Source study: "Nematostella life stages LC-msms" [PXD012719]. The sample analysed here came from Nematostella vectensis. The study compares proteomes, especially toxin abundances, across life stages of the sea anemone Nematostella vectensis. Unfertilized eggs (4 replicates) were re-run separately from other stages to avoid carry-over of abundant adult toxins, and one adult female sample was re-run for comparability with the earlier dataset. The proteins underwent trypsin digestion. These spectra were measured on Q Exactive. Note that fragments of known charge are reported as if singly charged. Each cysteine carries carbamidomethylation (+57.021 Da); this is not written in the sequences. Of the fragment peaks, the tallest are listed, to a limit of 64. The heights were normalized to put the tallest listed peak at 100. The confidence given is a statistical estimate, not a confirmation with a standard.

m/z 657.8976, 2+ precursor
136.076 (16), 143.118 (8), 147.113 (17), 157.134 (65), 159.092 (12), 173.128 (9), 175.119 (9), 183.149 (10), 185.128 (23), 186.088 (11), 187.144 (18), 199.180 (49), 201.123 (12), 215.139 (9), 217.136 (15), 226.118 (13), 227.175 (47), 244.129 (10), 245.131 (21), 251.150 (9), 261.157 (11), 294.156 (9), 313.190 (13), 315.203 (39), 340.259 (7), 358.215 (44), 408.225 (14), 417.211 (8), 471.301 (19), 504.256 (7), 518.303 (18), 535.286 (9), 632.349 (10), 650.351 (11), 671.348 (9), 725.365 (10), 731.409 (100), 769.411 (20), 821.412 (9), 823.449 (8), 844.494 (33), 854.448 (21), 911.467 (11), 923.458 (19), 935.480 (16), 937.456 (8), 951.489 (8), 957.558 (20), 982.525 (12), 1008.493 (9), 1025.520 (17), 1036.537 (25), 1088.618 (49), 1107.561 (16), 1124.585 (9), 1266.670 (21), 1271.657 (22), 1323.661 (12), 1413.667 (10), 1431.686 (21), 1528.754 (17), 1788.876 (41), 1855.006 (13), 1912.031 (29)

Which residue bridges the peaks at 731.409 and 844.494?
The difference is 113.085, which corresponds to leucine or isoleucine (L/I), residue mass 113.084.

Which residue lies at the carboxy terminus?
Lysine, K.

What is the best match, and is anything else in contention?
LIMLLPVGYPAK, probability 99%

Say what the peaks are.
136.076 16 Y immonium
143.118 8 ?
147.113 17 y1
157.134 65 ?
159.092 12 ?
173.128 9 ?
175.119 9 ?
183.149 10 ?
185.128 23 ?
186.088 11 ?
187.144 18 ?
199.180 49 a2
201.123 12 y2-NH3
215.139 9 ?
217.136 15 ?
226.118 13 ?
227.175 47 b2
244.129 10 ?
245.131 21 ?
251.150 9 ?
261.157 11 ?
294.156 9 ?
313.190 13 ?
315.203 39 y3
340.259 7 ?
358.215 44 b3
408.225 14 ?
417.211 8 internal PVGY
471.301 19 b4
504.256 7 ?
518.303 18 ?
535.286 9 y5
632.349 10 ?
650.351 11 ?
671.348 9 ?
725.365 10 ?
731.409 100 y7
769.411 20 ?
821.412 9 ?
823.449 8 ?
844.494 33 y8
854.448 21 ?
911.467 11 ?
923.458 19 ?
935.480 16 ?
937.456 8 ?
951.489 8 ?
957.558 20 ?
982.525 12 ?
1008.493 9 ?
1025.520 17 ?
1036.537 25 ?
1088.618 49 y10
1107.561 16 ?
1124.585 9 ?
1266.670 21 ?
1271.657 22 ?
1323.661 12 ?
1413.667 10 ?
1431.686 21 ?
1528.754 17 ?
1788.876 41 ?
1855.006 13 ?
1912.031 29 ?

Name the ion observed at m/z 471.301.
Assignment for m/z 471.301: b4, i.e. the first 4 residues (LIML), charge 1+.

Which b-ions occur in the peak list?
b2, b3 and b4.